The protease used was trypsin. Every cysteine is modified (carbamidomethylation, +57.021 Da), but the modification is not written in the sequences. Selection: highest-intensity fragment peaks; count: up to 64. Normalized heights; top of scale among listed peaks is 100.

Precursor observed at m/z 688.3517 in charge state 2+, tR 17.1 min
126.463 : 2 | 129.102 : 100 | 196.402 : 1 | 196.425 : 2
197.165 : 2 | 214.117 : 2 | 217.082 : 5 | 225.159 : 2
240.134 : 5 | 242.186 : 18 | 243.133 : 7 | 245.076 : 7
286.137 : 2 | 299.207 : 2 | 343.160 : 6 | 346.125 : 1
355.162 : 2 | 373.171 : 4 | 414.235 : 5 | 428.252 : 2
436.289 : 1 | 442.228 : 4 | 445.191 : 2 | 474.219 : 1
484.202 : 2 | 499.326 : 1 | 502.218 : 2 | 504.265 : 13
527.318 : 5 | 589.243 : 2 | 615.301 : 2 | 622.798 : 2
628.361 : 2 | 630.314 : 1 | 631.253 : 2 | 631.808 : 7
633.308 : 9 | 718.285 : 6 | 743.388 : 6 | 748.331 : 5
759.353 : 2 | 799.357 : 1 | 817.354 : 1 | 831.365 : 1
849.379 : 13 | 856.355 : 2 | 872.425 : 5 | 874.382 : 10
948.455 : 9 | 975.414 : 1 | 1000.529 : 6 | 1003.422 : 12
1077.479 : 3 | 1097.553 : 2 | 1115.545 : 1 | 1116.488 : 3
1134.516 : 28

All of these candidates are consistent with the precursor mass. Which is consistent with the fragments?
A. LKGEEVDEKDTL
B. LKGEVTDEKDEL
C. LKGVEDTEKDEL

B, peptide LKGEVTDEKDEL.

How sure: 99%
Annotation:
504.265	y4
633.308	y5
748.331	y6
849.379	y7
948.455	y8
1077.479	y9
1134.516	y10
631.808	y11 2+
242.186	b2
299.207	b3
428.252	b4
527.318	b5
628.361	b6
743.388	b7
872.425	b8
1000.529	b9
1115.545	b10
622.798	b11 2+
243.133	y2-H2O
615.301	y5-H2O
831.365	y7-H2O
1116.488	y10-H2O
225.159	b2-NH3
1097.553	b10-H2O
499.326	a5
217.082	internal TD
245.076	internal DE
286.137	internal GEV
346.125	internal TDE
355.162	internal DEK-H2O
373.171	internal DEK
414.235	internal KGEV
445.191	internal EVTD
474.219	internal TDEK